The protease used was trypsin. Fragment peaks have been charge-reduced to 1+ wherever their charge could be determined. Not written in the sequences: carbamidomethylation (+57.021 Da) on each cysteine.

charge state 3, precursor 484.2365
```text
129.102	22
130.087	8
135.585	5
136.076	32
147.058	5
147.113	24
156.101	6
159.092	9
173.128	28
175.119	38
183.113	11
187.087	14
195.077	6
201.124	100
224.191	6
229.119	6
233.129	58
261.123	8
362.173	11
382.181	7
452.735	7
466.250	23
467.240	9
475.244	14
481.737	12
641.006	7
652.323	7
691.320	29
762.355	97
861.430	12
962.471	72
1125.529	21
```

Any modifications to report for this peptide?
No, nothing to report.

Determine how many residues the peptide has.
12 residues long.

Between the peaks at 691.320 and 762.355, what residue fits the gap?
The observed gap, 71.035, agrees with the residue mass of alanine (A), 71.037.

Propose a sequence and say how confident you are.
DLPYTVASEHYR
Estimated probability: 99%
Other possibilities: n/a

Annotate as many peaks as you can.
175.119,y1
475.244,y3
691.320,y5
762.355,y6
861.430,y7
962.471,y8
481.737,y8^2
1125.529,y9
229.119,b2
201.124,a2
233.129,int PY-CO
261.123,int PY
362.173,int PYT
136.076,imm. Y

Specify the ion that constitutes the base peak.
The peak at m/z 201.124 belongs to a2, i.e. the first 2 residues (DL), charge 1+, minus CO.